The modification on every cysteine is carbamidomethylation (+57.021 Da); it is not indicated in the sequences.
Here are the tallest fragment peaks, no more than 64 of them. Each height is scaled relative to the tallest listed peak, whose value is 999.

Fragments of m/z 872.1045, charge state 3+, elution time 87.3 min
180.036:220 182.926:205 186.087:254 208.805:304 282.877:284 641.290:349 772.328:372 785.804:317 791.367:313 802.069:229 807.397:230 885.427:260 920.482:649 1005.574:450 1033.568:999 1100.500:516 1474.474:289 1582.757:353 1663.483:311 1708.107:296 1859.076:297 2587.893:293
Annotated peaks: 641.290 = y5; 772.328 = y6; 885.427 = y7; 1100.500 = y9; 791.367 = y14++; 920.482 = b8; 1033.568 = b9; 1005.574 = a9; 186.087 = GQ internal
Assignment: LLRYESSALPAGQQTNLMEYSSR
Reliability: 90%
Runners-up: none
Formula: C112H180N32O38S
Precursor mass error: +2.3 ppm
Explained intensity: 53%
Protein match: Heat shock protein 75 kDa, mitochondrial (TRAP1, A0A671Y389)
Protein positions: 502-524
Order not shown by the fragments: L1-A8, P10-Q14, T15-N16, E19-R23

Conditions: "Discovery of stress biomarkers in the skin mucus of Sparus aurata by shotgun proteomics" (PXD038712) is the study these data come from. Sample from Sparus aurata. Sample details: material: skin mucus; treatment: hypoxia. The peptides result from digestion with trypsin. Recorded on Q Exactive.